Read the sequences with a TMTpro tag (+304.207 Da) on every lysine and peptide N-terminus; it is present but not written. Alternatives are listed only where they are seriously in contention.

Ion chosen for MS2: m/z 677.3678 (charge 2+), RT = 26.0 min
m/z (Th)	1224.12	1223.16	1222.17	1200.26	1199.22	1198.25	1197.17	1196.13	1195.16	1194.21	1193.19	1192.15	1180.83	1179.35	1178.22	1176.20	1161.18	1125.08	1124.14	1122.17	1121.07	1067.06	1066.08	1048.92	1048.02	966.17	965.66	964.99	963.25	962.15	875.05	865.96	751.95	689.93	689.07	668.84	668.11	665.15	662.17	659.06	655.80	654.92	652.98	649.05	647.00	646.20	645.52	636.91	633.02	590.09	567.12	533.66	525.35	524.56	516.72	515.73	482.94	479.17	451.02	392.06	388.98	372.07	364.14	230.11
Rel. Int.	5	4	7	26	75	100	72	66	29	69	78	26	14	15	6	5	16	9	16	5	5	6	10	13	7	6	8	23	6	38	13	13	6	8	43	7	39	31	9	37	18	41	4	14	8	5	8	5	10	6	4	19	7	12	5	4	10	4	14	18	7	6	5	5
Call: SSGESNVTIR (prob. 0.99)
Mods: only the fixed ones
Chemical formula: C49[13C]7H97N15[15N]2O21
Calculated mass: 1352.7220 Da
Explained intensity: 26%
Residues the ladder does not order: G3-E4
Annotated peaks: 364.14 = a1 | 372.07 = y3-NH3 | 388.98 = y3 | 392.06 = b1 | 451.02 = a2 | 479.17 = b2 | 647.00 = b4-H2O | 665.15 = b4 | 668.11 = prec-H2O²⁺ | 689.07 = y6 | 689.93 = y6 iso1 | 751.95 = b5 | 865.96 = b6 | 875.05 = y8 | 962.15 = y9 | 963.25 = y9 iso1 | 964.99 = b7 | 1066.08 = b8 | 1067.06 = b8 iso1 | 1179.35 = b9

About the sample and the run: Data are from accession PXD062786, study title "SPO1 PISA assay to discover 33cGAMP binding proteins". The analysed material came from Bacillus phage SPO1. Cleavage enzyme: trypsin. These are CID spectra acquired on Orbitrap Eclipse. MS2 resolution: low (0.5 m/z tolerance).